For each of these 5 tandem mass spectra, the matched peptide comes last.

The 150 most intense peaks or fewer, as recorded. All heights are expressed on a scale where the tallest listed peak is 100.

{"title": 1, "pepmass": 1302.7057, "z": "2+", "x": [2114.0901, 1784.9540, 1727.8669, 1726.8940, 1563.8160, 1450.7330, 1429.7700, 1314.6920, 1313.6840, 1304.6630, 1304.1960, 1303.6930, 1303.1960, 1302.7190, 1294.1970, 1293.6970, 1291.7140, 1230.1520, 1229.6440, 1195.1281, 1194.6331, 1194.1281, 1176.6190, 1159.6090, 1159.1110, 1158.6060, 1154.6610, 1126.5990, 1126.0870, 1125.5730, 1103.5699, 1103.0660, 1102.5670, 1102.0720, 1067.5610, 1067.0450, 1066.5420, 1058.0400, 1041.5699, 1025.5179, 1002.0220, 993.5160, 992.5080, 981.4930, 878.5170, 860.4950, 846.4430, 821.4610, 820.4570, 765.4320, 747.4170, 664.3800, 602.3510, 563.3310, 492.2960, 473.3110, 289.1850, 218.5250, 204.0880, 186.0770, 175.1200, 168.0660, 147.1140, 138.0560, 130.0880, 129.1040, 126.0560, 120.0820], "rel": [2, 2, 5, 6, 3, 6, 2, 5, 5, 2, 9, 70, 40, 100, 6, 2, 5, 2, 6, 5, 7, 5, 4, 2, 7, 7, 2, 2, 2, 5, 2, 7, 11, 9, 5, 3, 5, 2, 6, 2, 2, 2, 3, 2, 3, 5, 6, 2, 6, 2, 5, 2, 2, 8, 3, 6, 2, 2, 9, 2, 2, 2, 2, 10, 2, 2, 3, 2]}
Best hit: LLQHATTIYLHHAIGDFAEALAAK, 99%
Labelled peaks:
120.0820,immonium F
129.1040,y1-H2O
130.0880,y1-NH3
147.1140,y1
289.1850,y3
473.3110,y5
492.2960,b4
563.3310,b5
602.3510,y6
664.3800,b6
747.4170,b7-H2O
765.4320,b7
820.4570,y8
821.4610,y8 iso1
860.4950,b8-H2O
878.5170,b8
992.5080,y10
993.5160,y10 iso1
1002.0220,b18++
1041.5699,b9
1058.0400,b19-NH3++
1066.5420,b19++
1067.0450,b19++ iso1
1102.0720,b20++
1102.5670,b20++ iso1
1103.0660,b20++ iso2
1103.5699,b20++ iso3
1125.5730,y21++
1154.6610,b10
1158.6060,b21++
1159.1110,b21++ iso1
1159.6090,b21++ iso2
1176.6190,y12
1194.1281,b22++
1194.6331,b22++ iso1
1195.1281,b22++ iso2
1229.6440,b23++
1230.1520,b23++ iso1
1291.7140,b11
1293.6970,precursor-H2O++
1294.1970,precursor-NH3++
1313.6840,y13
1314.6920,y13 iso1
1450.7330,y14
1563.8160,y15
1726.8940,y16
1784.9540,b16
2114.0901,b19-H2O

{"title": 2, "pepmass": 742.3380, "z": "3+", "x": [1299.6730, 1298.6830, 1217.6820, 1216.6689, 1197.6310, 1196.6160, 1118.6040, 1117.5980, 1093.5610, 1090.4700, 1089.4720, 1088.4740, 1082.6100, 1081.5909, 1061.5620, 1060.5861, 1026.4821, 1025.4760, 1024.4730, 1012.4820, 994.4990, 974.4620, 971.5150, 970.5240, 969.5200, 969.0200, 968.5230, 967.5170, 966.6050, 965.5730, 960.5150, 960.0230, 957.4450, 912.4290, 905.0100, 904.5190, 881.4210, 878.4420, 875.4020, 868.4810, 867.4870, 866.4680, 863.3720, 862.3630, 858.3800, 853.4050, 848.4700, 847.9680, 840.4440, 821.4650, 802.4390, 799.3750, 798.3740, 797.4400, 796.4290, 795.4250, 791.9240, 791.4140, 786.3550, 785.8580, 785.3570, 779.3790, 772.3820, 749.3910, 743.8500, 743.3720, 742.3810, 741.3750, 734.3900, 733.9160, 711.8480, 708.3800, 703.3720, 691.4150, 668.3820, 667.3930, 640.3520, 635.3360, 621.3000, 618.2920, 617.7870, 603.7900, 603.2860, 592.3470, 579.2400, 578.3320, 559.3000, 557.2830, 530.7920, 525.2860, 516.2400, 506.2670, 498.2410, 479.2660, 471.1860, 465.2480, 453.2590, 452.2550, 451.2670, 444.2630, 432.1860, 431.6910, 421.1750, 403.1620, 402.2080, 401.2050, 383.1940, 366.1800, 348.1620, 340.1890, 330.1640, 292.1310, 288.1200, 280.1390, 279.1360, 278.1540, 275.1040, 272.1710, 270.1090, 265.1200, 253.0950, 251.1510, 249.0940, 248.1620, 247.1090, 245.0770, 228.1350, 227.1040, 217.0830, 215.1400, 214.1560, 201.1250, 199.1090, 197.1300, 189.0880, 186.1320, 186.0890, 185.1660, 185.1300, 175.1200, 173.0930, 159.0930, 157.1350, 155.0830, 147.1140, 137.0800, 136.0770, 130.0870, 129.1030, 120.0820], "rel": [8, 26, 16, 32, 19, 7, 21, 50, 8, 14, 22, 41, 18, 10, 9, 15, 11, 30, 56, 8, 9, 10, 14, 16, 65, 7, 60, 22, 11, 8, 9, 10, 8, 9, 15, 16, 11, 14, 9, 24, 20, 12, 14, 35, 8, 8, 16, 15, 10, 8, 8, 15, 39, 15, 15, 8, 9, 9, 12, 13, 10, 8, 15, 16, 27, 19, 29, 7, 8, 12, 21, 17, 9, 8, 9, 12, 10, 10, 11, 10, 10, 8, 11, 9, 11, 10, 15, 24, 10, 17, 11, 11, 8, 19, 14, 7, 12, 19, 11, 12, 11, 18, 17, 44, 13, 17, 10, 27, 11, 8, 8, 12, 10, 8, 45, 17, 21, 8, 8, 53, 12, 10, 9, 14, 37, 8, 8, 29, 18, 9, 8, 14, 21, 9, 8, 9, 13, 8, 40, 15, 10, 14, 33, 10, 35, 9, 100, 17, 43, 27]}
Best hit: ANNLDVTM(ox)VYPEPWC(cam)M(ox)PR, 90%
Labelled peaks:
136.0770,immonium Y
137.0800,immonium Y iso1
159.0930,immonium W
175.1200,y1
186.0890,b2
272.1710,y2
431.6910,y6++
579.2400,y4
798.3740,y6-CH4SO
799.3750,y6-CH4SO iso1
858.3800,b8-NH3
862.3630,y6
863.3720,y6 iso1
875.4020,b8
957.4450,b9-NH3
974.4620,b9
1024.4730,y8-CH4SO
1025.4760,y8-CH4SO iso1
1026.4821,y8-CH4SO iso2
1088.4740,y8
1089.4720,y8 iso1
1090.4700,y8 iso2

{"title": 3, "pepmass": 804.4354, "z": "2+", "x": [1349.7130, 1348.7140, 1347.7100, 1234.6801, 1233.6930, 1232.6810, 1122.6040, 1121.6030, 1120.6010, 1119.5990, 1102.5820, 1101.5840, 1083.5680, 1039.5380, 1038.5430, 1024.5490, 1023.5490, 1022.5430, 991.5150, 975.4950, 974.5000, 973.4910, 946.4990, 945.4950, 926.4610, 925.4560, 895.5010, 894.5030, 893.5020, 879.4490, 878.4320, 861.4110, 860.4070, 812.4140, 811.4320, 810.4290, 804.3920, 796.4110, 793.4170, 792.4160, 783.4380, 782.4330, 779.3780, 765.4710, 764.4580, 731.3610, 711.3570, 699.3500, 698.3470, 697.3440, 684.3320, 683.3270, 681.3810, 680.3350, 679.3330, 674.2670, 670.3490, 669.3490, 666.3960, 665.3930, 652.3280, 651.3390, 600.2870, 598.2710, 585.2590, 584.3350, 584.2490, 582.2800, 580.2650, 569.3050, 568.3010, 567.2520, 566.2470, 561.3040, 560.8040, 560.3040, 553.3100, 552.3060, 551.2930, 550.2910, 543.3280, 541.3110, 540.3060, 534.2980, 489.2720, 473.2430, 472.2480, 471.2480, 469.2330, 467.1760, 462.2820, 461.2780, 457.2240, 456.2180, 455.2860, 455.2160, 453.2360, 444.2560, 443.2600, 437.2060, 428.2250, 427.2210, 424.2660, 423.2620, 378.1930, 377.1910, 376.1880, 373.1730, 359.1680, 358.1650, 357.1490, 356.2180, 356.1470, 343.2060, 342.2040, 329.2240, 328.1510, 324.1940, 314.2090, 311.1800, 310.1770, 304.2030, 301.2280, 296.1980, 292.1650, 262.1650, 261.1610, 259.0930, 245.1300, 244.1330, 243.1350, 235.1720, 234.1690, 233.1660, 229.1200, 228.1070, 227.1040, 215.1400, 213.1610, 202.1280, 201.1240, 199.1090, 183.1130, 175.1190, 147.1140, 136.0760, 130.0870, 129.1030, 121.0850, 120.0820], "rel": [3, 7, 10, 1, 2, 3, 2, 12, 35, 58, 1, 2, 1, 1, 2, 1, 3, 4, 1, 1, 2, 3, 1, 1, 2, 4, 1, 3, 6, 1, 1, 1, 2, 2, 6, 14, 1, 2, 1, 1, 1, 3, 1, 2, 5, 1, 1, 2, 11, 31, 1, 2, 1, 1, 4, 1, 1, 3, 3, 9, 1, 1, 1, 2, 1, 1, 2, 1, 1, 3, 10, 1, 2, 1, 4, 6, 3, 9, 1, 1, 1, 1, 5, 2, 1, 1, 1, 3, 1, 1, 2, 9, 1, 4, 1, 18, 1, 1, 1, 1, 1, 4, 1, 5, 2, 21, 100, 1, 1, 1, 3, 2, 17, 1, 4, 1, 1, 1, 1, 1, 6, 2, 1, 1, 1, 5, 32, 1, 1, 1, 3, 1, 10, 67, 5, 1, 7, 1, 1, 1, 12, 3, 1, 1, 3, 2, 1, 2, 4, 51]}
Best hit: FIDIPEEVLEIYK, 99%
Labelled peaks:
120.0820,immonium F
121.0850,immonium F iso1
129.1030,y1-H2O
130.0870,y1-NH3
136.0760,immonium Y
147.1140,y1
199.1090,int PE-CO
201.1240,int ID-CO
202.1280,int ID-CO iso1
213.1610,int VL
215.1400,int LE-CO
227.1040,int PE
228.1070,int PE iso1
229.1200,int ID
233.1660,a2
234.1690,a2 iso1
235.1720,a2 iso2
243.1350,int LE
259.0930,int EE
261.1610,b2
262.1650,b2 iso1
292.1650,y2-H2O
310.1770,y2
311.1800,y2 iso1
342.2040,int IDI
343.2060,int IDI iso1
356.1470,int PEE
356.2180,int LEI
357.1490,int PEE iso1
358.1650,int EEV
359.1680,int EEV iso1
376.1880,b3
377.1910,b3 iso1
378.1930,b3 iso2
423.2620,y3
424.2660,y3 iso1
455.2160,int DIPE
455.2860,int VLEI
456.2180,int DIPE iso1
457.2240,int DIPE iso2
461.2780,a4
462.2820,a4 iso1
469.2330,int IPEE
471.2480,int EEVL
472.2480,int EEVL iso1
489.2720,b4
534.2980,y4-H2O
552.3060,y4
553.3100,y4 iso1
560.3040,y9++
560.8040,y9++ iso1
561.3040,y9++ iso2
568.3010,int PEEVL
569.3050,int PEEVL iso1
665.3930,y5
666.3960,y5 iso1
697.3440,int PEEVLE
698.3470,int PEEVLE iso1
699.3500,int PEEVLE iso2
764.4580,y6
893.5020,y7
894.5030,y7 iso1
895.5010,y7 iso2
1022.5430,y8
1023.5490,y8 iso1
1024.5490,y8 iso2
1101.5840,y9-H2O
1102.5820,y9-H2O iso1
1119.5990,y9
1120.6010,y9 iso1
1121.6030,y9 iso2
1122.6040,y9 iso3
1232.6810,y10
1233.6930,y10 iso1
1347.7100,y11
1348.7140,y11 iso1
1349.7130,y11 iso2

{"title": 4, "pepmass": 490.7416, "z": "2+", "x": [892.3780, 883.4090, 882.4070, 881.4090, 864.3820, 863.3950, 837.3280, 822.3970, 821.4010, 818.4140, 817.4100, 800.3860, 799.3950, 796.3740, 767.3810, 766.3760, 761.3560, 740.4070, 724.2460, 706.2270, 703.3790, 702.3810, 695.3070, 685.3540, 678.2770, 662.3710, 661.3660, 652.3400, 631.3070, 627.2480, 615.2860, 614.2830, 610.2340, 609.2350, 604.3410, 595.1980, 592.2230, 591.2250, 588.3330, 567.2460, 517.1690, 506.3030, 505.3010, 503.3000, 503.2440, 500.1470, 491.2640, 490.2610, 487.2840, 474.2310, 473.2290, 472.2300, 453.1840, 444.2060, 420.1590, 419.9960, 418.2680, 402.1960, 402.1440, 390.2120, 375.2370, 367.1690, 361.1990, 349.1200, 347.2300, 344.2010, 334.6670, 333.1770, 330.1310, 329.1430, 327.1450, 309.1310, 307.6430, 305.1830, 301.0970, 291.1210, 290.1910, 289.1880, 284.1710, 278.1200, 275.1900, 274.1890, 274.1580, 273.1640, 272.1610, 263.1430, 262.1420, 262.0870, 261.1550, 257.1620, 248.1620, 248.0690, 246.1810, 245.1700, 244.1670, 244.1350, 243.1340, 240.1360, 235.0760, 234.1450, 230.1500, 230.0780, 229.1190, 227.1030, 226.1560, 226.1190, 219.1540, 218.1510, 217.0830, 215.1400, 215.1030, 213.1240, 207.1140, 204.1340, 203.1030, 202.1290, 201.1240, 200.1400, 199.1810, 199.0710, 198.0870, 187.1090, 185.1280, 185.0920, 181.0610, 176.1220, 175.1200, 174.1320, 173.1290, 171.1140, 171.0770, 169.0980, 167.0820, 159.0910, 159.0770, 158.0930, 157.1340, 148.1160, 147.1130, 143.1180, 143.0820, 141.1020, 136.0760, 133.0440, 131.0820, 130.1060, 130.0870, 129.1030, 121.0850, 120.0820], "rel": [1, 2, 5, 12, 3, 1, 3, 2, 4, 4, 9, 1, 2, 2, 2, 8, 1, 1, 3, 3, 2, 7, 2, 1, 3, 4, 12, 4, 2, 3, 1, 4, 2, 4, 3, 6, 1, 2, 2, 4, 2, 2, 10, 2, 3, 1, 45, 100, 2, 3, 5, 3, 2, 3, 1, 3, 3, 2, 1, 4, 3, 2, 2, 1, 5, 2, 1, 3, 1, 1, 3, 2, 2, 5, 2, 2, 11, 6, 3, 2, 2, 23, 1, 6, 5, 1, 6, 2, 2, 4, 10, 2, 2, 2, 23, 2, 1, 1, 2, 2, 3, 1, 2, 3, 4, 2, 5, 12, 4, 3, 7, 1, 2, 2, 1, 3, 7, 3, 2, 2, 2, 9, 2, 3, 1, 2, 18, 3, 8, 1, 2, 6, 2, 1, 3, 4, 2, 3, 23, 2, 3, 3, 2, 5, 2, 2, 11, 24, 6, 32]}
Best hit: VDNM(ox)SAVTK, 99%
Labelled peaks:
129.1030,y1-H2O
130.0870,y1-NH3
130.1060,y1-H2O iso1
147.1130,y1
148.1160,y1 iso1
187.1090,a2
201.1240,y4-NH3++
215.1030,b2
230.1500,y2-H2O
248.1620,y2
272.1610,int AVT
329.1430,b3
347.2300,y3
349.1200,int NM(ox)S
418.2680,y4
420.1590,int NM(ox)SA
487.2840,y5-H2O
505.3010,y5
506.3030,y5 iso1
652.3400,y6
702.3810,y7-CH4SO
703.3790,y7-CH4SO iso1
766.3760,y7
767.3810,y7 iso1
817.4100,y8-CH4SO
818.4140,y8-CH4SO iso1
863.3950,y8-H2O
864.3820,y8-NH3
881.4090,y8
882.4070,y8 iso1
883.4090,y8 iso2

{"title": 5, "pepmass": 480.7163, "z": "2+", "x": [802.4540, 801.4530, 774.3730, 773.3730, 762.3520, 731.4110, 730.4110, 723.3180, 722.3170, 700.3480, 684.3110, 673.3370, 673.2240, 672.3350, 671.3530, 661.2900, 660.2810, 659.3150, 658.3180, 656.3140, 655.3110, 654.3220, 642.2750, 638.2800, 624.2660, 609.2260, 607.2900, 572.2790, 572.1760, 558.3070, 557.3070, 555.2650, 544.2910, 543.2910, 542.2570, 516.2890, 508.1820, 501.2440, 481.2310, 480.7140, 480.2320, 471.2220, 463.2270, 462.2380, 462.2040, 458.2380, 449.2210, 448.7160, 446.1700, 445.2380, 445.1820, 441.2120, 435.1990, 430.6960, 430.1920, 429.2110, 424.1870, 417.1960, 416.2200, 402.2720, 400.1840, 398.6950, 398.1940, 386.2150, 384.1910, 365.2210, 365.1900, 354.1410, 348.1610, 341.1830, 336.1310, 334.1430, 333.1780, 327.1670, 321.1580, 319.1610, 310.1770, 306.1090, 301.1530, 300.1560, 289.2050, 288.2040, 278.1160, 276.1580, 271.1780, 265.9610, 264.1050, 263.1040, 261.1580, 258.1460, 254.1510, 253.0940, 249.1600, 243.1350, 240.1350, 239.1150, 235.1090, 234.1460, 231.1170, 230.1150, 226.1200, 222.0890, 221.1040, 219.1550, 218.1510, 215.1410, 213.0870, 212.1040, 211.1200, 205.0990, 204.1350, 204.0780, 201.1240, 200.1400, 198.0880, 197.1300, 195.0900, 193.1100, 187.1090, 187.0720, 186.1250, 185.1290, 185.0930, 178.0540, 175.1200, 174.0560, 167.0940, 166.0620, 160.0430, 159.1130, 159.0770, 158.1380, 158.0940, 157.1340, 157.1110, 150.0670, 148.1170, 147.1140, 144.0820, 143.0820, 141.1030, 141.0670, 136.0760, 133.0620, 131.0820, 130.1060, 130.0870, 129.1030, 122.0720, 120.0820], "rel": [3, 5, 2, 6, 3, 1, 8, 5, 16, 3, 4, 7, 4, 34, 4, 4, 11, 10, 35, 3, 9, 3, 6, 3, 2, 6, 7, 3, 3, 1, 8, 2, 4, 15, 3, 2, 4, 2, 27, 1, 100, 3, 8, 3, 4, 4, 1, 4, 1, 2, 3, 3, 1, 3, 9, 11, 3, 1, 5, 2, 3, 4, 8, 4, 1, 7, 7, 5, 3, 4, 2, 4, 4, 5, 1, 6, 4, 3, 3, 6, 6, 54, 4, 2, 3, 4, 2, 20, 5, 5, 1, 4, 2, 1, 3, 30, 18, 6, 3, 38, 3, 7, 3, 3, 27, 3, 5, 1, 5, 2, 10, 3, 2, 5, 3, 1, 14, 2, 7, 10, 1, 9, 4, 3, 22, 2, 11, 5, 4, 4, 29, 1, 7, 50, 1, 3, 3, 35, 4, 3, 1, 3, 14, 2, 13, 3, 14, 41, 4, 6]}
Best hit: THDGM(ox)DLR, 99%
Labelled peaks:
157.1110,y1-H2O
158.0940,y1-NH3
175.1200,y1
211.1200,a2
221.1040,b2-H2O
239.1150,b2
271.1780,y2-NH3
288.2040,y2
289.2050,y2 iso1
336.1310,b3-H2O
354.1410,b3
398.1940,y7-CH4SO++
398.6950,y7-CH4SO++ iso1
430.1920,y7++
430.6960,y7++ iso1
448.7160,precursor-CH4SO++
449.2210,precursor-CH4SO++ iso1
480.7140,precursor++
543.2910,y5-CH4SO
544.2910,y5-CH4SO iso1
607.2900,y5
609.2260,b6-CH4SO
658.3180,y6-CH4SO
673.2240,b6
722.3170,y6
723.3180,y6 iso1

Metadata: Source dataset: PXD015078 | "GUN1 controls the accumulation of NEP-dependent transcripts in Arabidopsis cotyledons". Sample origin: Arabidopsis thaliana. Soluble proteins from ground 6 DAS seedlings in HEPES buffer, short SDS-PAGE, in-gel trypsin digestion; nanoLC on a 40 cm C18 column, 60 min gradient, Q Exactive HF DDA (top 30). The peptides come from proteins digested with trypsin.